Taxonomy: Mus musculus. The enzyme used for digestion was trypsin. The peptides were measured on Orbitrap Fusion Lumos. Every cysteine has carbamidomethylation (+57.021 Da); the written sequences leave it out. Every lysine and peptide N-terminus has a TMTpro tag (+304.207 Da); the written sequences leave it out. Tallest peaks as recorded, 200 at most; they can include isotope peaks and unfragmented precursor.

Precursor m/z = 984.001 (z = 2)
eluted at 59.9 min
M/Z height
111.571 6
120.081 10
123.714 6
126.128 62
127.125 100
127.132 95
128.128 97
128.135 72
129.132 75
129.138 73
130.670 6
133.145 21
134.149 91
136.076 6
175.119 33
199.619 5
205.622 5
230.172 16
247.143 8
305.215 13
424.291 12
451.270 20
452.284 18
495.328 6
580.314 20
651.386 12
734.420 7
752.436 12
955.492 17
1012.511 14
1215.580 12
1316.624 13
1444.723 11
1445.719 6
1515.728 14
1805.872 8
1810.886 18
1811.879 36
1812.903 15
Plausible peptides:
- FAQTMEFVEEYLR, near certain
Molecular formula: C84[13C]7H136N18[15N]2O26S | Calculated monoisotopic mass: 1965.9831 Da | Explained intensity: 86% | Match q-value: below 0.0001 | Source protein: Inositol 1,4,5-trisphosphate-gated calcium channel ITPR1 (Itpr1, P11881) | Protein positions: 833-845 | Observed mass: 1965.987 Da | Residues the ladder does not order: A2-Q3, M5-E6, F7-E9, Y11-L12
Peak assignments: 120.081: imm F, 126.128: reporter ion, 127.125: reporter ion, 127.132: reporter ion, 128.128: reporter ion, 128.135: reporter ion, 129.132: reporter ion, 129.138: reporter ion, 133.145: reporter ion, 134.149: reporter ion, 136.076: imm Y, 175.119: y(1), 305.215: tag ion, 424.291: a(1), 451.270: y(3), 452.284: b(1), 495.328: a(2), 580.314: y(4), 651.386: b(3), 734.420: b(4)-18, 752.436: b(4), 955.492: y(7), 1012.511: b(6), 1215.580: y(9), 1316.624: y(10), 1515.728: y(12)